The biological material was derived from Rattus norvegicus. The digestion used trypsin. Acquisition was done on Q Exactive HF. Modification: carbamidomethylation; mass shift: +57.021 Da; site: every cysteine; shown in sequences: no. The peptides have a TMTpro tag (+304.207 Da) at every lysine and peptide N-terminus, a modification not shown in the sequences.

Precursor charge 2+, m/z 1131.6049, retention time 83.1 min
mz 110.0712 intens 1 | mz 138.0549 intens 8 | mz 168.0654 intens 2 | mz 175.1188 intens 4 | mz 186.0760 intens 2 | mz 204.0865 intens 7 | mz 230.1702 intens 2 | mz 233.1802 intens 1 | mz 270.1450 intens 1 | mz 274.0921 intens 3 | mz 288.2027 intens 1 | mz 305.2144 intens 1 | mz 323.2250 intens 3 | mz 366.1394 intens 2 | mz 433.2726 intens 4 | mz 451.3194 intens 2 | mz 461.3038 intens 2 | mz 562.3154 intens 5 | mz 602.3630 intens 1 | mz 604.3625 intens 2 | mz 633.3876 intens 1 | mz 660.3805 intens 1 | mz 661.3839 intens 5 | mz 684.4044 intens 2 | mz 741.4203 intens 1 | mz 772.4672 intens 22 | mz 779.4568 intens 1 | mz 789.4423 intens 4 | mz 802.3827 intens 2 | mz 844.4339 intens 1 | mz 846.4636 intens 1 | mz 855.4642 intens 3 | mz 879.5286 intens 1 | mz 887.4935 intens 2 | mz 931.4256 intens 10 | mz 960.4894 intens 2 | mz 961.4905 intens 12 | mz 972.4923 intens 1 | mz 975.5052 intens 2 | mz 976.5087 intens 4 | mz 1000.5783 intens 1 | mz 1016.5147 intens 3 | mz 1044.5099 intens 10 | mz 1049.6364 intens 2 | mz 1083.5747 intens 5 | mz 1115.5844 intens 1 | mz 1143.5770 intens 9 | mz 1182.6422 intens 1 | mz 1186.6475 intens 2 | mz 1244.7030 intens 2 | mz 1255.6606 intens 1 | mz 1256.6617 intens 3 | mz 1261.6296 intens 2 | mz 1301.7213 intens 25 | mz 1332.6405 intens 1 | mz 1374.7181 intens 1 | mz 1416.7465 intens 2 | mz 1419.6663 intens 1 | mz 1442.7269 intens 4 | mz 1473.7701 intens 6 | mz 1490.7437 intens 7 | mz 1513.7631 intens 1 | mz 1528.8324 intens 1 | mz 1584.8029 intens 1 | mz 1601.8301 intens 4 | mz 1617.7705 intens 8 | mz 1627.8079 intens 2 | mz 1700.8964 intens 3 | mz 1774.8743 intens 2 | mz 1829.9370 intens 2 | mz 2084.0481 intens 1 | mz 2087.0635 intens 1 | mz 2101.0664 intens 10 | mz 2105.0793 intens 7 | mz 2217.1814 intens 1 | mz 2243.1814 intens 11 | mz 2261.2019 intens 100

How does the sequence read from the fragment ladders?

The precursor m/z of 1131.6049 at charge 2+ translates to a neutral mass of 2261.195 Da.

y ladder, starting at 19.018 for water plus a proton, read from the C-terminus:
y1 175.1188: +156.1010 = R
y2 288.2027: +113.0839 = L/I
y ion 602.3630: +314.1603 = a gap, left open
y ion 772.4672: +170.1042 = a gap that could be A + V, or G + L/I
y ion 887.4935: +115.0263 = D
y ion 1000.5783: +113.0848 = L/I
y ion 1244.7030: +244.1247 = a gap that could be F + P, or L/I + M
y ion 1301.7213: +57.0183 = G
y ion 1416.7465: +115.0252 = D
y ion 1473.7701: +57.0236 = G
y ion 1601.8301: +128.0600 = Q
y ion 1700.8964: +99.0663 = V
y ion 1829.9370: +129.0406 = E
From the final y ion to the whole peptide (MH+): 432.27 = Q with the terminal +304.21

b series, reading in from the N-terminus, initial value a proton (1.007):
b1 433.2726: +432.2653 = Q with the terminal +304.21
b2 562.3154: +129.0428 = E
b3 661.3839: +99.0685 = V
b4 789.4423: +128.0584 = Q
b5 846.4636: +57.0213 = G
b6 961.4905: +115.0269 = D
b ion 1490.7437: +529.2532 = a gap, left open

These steps get as far as QEVQGDG<244.1247>LD<170.1042><314.1603>LR, leaving the gaps open. Read L as L or I.

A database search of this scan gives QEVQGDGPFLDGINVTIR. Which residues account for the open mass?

244.1247 Da is PF, whose residues add up to 244.121.
170.1042 Da is GI, whose residues add up to 170.106.
314.1603 Da is NVT, whose residues add up to 314.159.
Peptide mass: 2261.198 Da (calculated).

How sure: 0.99
Assignments: y1 175.1188; y2 288.2027; whole tag 305.2144; b1 433.2726; b2 562.3154; y5 602.3630; a3 633.3876; b3 661.3839; y7 772.4672; b4 789.4423; b5 846.4636; y8 887.4935; b6 961.4905; y9 1000.5783; y11 1244.7030; y12 1301.7213; y13 1416.7465; y14 1473.7701; b11 1490.7437; y15-NH3 1584.8029; y15 1601.8301; y16 1700.8964; y17 1829.9370